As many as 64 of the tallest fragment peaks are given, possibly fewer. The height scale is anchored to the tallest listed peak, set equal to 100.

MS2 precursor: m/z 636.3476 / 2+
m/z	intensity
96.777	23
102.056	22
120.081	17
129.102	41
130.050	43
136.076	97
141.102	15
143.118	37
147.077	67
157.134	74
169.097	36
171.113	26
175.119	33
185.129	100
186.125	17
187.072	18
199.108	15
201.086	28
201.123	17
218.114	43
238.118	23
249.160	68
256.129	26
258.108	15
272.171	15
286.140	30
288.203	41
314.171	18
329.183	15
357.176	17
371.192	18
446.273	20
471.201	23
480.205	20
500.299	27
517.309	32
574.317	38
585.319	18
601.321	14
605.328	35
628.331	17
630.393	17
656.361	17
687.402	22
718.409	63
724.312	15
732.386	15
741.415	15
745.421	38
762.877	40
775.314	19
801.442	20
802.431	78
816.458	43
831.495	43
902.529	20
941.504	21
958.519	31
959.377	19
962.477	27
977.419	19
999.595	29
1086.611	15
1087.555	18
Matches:
* LAEGVDLDKIAQ (confidence 0.99)
Chemical formula: C55H94N14O20
Theoretical neutral mass: 1270.6769 Da
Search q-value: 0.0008
Observed mass: 1270.681 Da
Peak identities:
96.777	23	?
102.056	22	immonium E
120.081	17	?
129.102	41	?
130.050	43	y1-17
136.076	97	?
141.102	15	?
143.118	37	?
147.077	67	y1
157.134	74	a2
169.097	36	?
171.113	26	?
175.119	33	?
185.129	100	b2
186.125	17	?
187.072	18	?
199.108	15	?
201.086	28	y2-17
201.123	17	?
218.114	43	y2
238.118	23	?
249.160	68	?
256.129	26	?
258.108	15	internal AEG
272.171	15	?
286.140	30	internal EGV
288.203	41	?
314.171	18	b3
329.183	15	?
357.176	17	internal AEGV
371.192	18	b4
446.273	20	?
471.201	23	?
480.205	20	?
500.299	27	?
517.309	32	?
574.317	38	y5
585.319	18	?
601.321	14	?
605.328	35	?
628.331	17	?
630.393	17	?
656.361	17	?
687.402	22	y6
718.409	63	?
724.312	15	?
732.386	15	?
741.415	15	?
745.421	38	?
762.877	40	?
775.314	19	?
801.442	20	?
802.431	78	y7
816.458	43	?
831.495	43	?
902.529	20	?
941.504	21	b9
958.519	31	y9
959.377	19	?
962.477	27	?
977.419	19	?
999.595	29	?
1086.611	15	?
1087.555	18	y10

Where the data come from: The digestion used trypsin. MS2 spectra: HCD, acquired on Q Exactive.